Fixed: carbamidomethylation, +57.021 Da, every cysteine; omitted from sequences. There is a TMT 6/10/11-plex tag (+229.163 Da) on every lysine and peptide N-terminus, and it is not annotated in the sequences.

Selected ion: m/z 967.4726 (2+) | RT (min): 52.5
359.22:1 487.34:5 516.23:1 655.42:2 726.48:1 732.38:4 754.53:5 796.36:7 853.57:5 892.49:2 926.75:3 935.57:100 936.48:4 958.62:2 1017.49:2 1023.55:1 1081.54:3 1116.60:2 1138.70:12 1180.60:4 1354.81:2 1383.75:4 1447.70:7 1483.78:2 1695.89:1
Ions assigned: {"1138.70": "b9", "796.36": "y6", "1447.70": "y13", "487.34": "b2", "853.57": "b6", "754.53": "b5", "1180.60": "y10", "1081.54": "y9", "1354.81": "b11", "1483.78": "b12", "892.49": "b7-H2O", "655.42": "b4", "359.22": "b1", "726.48": "a5"}
Putative peptide: EQPAVVGLDSEEM(ox)ER, firm, 99%
Precursor mass error: +0.3 ppm; Protein match: mRNA-decapping enzyme 1A (DCP1A, Q9NPI6); Position in protein: 230-244

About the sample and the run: The sample originates from Homo sapiens. Experimental condition: run type: fraction series; strain: Jurkat; material: cells; health: T-cell acute lymphoblastic leukemia cell line; time: 4 hours; tmt channels: vehicle (DMSO) x3, ALV1 1 µM, ALV2 1 µM; fraction: 23. Digestion was done with trypsin. Instrument and fragmentation method: Orbitrap Fusion Lumos, CID. MS2 resolution: low (0.5 m/z tolerance).